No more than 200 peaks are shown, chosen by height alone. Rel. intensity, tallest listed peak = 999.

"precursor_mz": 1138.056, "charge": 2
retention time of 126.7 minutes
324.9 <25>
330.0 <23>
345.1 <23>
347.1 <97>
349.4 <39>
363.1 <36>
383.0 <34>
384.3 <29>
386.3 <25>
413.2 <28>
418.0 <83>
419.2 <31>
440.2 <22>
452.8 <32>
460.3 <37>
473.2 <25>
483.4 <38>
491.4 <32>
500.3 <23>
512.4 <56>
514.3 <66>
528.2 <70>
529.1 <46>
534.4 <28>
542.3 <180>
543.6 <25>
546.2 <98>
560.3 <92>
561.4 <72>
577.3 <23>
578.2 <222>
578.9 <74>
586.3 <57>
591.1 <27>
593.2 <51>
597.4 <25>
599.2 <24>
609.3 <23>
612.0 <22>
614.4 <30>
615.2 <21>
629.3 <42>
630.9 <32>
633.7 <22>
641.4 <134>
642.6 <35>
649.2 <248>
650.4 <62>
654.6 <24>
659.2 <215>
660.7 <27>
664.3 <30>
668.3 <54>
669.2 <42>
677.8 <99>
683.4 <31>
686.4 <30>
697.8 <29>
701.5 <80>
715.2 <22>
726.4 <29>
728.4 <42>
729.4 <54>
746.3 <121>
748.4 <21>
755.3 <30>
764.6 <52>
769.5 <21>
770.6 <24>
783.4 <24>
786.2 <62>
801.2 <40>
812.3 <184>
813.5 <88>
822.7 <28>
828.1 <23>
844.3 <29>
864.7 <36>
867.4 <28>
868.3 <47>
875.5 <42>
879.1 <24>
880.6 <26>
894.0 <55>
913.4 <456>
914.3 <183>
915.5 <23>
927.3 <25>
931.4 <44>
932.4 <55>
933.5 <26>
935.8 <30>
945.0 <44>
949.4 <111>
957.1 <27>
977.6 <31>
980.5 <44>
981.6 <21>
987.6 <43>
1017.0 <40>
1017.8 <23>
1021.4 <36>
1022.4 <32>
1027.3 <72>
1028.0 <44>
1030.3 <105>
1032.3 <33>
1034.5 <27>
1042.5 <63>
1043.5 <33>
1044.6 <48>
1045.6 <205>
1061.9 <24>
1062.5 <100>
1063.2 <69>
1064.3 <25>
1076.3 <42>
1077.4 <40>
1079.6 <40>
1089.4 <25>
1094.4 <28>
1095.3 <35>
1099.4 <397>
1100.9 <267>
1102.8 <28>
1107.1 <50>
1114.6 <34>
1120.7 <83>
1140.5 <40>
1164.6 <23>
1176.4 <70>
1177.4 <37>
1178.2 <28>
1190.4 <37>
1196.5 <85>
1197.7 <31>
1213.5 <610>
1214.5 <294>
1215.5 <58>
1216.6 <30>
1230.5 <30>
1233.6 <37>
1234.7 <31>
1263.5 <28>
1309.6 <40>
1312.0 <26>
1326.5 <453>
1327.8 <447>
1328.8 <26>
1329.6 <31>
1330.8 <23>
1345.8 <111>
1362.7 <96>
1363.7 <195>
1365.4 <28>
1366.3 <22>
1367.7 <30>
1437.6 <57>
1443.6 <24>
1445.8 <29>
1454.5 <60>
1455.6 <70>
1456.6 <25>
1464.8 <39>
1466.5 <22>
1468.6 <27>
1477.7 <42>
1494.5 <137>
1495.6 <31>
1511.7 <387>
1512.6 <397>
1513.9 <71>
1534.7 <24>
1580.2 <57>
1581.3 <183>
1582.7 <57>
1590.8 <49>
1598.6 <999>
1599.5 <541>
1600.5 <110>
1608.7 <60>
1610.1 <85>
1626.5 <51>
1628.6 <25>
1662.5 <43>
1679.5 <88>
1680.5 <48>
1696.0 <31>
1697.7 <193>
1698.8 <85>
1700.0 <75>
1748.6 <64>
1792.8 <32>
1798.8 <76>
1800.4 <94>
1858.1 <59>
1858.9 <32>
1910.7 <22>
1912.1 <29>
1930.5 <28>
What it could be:
- ESFLTVSGQLNGETYAC(+57.02)ALSK (prob. 0.99)
Modified residues: carbamidomethylation on C17 | Monoisotopic mass: 2274.0838 Da | Matched intensity: 48% | Cleavages seen: 12 of 20 | Protein match: Asparagine--tRNA ligase (asnS, P58694) | Position in protein: 205-225 | Measured neutral mass: 2274.097 Da
Assigned peaks: y3 = 347.1 | b5-H2O or y5-H2O = 560.3 | b5 or y5 = 578.2 | y6 = 649.2 | y6 iso1 = 650.4 | b6-H2O = 659.2 | b7-H2O = 746.3 | y7 = 812.3 | y7 iso1 = 813.5 | y8 = 913.4 | y8 iso1 = 914.3 | b9-H2O = 931.4 | b9-NH3 = 932.4 | b9-NH3 iso1 = 933.5 | b9 = 949.4 | y9 = 1042.5 | y9 iso1 = 1043.5 | b10 = 1062.5 | y10 = 1099.4 | b11 = 1176.4 | b11 iso1 = 1177.4 | y11 = 1213.5 | y11 iso1 = 1214.5 | y12-NH3 = 1309.6 | y12 = 1326.5 | b13 = 1362.7 | y13-NH3 = 1437.6 | y13 = 1454.5 | y14-NH3 = 1494.5 | y14-NH3 iso1 = 1495.6 | y14 = 1511.7 | y14 iso1 = 1512.6 | y15 = 1598.6 | y15 iso1 = 1599.5 | b15-H2O = 1608.7 | y16 or b16 = 1697.7 | y17 = 1798.8

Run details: Sample origin: Escherichia coli. Experimental condition: material: cells. Proteolysis: trypsin. Acquisition details: instrument LTQ Orbitrap Elite, fragmentation CID. Fragment m/z values are accurate only to about 0.5.